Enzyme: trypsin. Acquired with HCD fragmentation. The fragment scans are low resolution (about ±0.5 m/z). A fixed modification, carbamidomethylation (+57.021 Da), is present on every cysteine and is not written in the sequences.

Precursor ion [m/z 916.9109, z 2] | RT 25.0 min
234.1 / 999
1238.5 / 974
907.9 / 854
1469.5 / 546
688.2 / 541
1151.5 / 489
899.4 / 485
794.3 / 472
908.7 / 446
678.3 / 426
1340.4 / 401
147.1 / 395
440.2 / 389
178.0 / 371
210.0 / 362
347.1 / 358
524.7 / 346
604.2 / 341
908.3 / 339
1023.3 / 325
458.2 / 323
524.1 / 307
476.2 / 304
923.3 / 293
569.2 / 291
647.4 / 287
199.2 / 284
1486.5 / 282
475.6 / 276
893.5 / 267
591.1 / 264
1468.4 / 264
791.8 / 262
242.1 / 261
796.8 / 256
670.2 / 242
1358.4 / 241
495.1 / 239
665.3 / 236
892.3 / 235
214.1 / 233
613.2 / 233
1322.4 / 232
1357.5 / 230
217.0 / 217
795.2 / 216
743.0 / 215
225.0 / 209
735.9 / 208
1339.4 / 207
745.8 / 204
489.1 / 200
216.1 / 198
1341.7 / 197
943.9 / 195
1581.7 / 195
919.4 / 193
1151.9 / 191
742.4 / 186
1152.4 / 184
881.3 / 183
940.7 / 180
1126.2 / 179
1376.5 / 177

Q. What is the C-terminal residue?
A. Lysine, i.e. K.

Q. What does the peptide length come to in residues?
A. Its length is 16 residues.

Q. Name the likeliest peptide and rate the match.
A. {"QLTDHSEETNSDELSK": "confident"}

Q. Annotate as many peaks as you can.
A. 147.1 -> y1, 214.1 -> a2, 216.1 -> y2-H2O, 217.0 -> y2-NH3, 225.0 -> b2-NH3, 234.1 -> y2, 242.1 -> b2, 347.1 -> y3, 440.2 -> b4-H2O, 458.2 -> b4, 476.2 -> y4, 591.1 -> y5, 665.3 -> b6-NH3, 678.3 -> y6, 688.2 -> y12^2, 745.8 -> y13^2, 794.3 -> b7-NH3, 795.2 -> b7-NH3 isotope, 893.5 -> y8, 907.9 -> prec-H2O^2, 923.3 -> b8-NH3, 1151.5 -> y10, 1238.5 -> y11, 1339.4 -> b12-H2O, 1357.5 -> b12, 1469.5 -> b13-NH3, 1486.5 -> b13, 1581.7 -> b14-H2O